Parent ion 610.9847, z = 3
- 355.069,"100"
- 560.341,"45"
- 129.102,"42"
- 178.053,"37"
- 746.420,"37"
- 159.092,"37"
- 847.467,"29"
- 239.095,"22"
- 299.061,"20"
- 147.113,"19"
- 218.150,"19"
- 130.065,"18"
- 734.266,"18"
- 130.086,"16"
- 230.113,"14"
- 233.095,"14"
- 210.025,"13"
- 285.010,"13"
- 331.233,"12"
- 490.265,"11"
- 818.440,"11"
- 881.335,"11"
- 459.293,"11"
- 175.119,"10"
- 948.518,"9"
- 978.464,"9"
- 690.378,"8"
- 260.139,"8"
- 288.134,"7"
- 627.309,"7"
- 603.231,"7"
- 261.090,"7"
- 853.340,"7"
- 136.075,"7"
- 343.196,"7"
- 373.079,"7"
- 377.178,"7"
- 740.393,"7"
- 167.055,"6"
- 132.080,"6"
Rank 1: KSPQE[Carbamidomethyl]LLC[Carbamidomethyl]GASLISDR (confidence 0.35) or another sequence or form (confidence 0.65)
Observed mass: 1829.932 Da
Matched peaks: y1 at 175.12; y3 at 377.18; y4 at 490.27; y6 at 690.38; y8 at 818.44; y9 at 978.46; b5 at 627.31; b6 at 740.39

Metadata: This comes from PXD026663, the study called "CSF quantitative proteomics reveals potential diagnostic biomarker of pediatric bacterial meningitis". Taxonomy: Homo sapiens. Proteolysis: trypsin. The mass spectrometer used for acquisition was Q Exactive. Fragment peaks have been charge-reduced to 1+ wherever their charge could be determined.